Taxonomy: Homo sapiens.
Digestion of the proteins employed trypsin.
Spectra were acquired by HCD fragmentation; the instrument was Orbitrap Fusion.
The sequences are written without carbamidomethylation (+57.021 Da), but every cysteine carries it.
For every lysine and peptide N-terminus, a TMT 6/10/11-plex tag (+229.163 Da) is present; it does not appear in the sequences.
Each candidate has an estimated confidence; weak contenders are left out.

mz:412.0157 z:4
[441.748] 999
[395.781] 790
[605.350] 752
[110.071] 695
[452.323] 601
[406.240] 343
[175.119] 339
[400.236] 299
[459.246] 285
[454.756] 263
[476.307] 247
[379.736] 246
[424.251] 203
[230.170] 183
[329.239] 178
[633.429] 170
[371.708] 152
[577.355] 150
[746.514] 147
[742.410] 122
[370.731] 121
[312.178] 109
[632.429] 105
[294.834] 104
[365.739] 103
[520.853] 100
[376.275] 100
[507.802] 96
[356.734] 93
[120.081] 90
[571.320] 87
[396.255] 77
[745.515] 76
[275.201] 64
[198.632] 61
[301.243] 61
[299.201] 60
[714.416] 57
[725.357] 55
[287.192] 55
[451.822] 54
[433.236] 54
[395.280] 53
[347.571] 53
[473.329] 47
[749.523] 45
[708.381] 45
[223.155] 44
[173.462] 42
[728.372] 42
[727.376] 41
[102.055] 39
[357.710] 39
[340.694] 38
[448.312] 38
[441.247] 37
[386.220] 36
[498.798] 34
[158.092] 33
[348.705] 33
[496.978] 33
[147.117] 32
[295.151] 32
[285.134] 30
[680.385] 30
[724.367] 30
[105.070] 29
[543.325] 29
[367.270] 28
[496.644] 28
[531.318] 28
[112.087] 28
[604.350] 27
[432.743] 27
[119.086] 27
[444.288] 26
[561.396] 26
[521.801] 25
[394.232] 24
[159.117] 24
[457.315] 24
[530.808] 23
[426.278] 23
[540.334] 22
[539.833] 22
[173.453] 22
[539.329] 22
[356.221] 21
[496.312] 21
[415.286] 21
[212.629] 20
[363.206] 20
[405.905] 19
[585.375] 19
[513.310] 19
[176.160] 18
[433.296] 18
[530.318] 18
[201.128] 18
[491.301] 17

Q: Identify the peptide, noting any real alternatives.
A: VFEHIGKK
Certainty: secure
Other candidates: nothing close

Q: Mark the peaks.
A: 102.055 (E immonium) | 110.071 (H immonium) | 120.081 (F immonium) | 230.170 (tag ion) | 301.243 (a(1)) | 329.239 (b(1)) | 347.571 (y(5)(3+)) | 367.270 (y(2)(2+)) | 371.708 (b(4)(2+)) | 376.275 (y(1)) | 395.781 (y(3)(2+)) | 448.312 (a(2)) | 452.323 (y(4)(2+)) | 476.307 (b(2)) | 520.853 (y(5)(2+)) | 577.355 (a(3)) | 585.375 (y(6)(2+)) | 605.350 (b(3)) | 714.416 (a(4)) | 742.410 (b(4))

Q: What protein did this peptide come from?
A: Catalase (CAT, P04040), residues 99 to 106.

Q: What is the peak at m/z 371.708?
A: Ion: b(4)(2+). m/z: 371.708. Corresponds to the first 4 residues (VFEH), charge 2+.

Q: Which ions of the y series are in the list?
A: y1, y2, y3, y4, y5 and y6.

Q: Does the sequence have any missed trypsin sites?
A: Uncut after K7; total 1.